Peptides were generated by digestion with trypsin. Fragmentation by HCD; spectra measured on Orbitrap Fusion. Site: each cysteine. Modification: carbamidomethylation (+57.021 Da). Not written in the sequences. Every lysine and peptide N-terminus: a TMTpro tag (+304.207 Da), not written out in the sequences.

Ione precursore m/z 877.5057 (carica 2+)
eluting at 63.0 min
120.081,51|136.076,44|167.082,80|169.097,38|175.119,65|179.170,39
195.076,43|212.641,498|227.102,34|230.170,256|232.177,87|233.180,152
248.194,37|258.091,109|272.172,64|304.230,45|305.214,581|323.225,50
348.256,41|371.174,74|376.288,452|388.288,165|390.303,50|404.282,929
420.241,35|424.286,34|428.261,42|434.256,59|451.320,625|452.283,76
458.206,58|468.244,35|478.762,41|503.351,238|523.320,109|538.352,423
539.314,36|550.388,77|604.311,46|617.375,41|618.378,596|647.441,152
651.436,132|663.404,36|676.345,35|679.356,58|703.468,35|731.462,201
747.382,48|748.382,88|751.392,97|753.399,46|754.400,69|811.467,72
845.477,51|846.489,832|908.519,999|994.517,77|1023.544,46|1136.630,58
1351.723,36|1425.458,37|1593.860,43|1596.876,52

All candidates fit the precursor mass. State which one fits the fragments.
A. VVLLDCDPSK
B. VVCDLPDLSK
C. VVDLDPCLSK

C, sequence VVDLDPCLSK. The counts of b and y ions that match are 4 for A, 5 for B and 12 for C.

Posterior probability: 99%
Labelled peaks: 451.320 y1, 538.352 y2, 651.436 y3, 811.467 y4, 908.519 y5, 1023.544 y6, 1136.630 y7, 404.282 b1, 503.351 b2, 618.378 b3, 731.462 b4, 846.489 b5, 376.288 a1, 703.468 a4, 258.091 internal-PC, 371.174 internal-PCL, 458.206 internal-PCLS, 305.214 cleaved tag